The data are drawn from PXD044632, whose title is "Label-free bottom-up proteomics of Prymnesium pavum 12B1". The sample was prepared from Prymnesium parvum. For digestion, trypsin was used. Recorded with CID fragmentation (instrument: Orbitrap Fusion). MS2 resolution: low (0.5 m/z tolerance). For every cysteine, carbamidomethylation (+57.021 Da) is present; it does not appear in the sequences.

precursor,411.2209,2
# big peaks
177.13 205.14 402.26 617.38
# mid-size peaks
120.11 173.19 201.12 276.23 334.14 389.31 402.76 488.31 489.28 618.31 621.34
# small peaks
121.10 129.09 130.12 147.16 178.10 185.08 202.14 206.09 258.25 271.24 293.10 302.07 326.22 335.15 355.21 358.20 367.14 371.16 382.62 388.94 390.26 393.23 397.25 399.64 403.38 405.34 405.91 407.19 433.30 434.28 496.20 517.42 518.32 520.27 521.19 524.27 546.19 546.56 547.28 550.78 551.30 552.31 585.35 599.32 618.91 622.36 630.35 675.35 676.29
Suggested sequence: GFEVLEK
How sure: 99%
Modified residues: none
Share of listed intensity explained: 71%
Bond coverage: 5 of 6
Species: Prymnesium parvum
Precursor neutral mass: 820.427 Da
Stretches of unproven order: G1-F2
Annotated peaks: 147.16 [y1], 276.23 [y2], 389.31 [y3], 488.31 [y4], 617.38 [y5], 205.14 [b2], 334.14 [b3], 433.30 [b4], 546.19 [b5], 675.35 [b6], 130.12 [y1-NH3], 258.25 [y2-H2O], 599.32 [y5-H2O], 177.13 [a2], 402.26 [prec-H2O^2], 120.11 [Imm-F], 390.26 [y3 isotope], 434.28 [b4 isotope], 489.28 [y4 isotope], 618.31 [y5 isotope]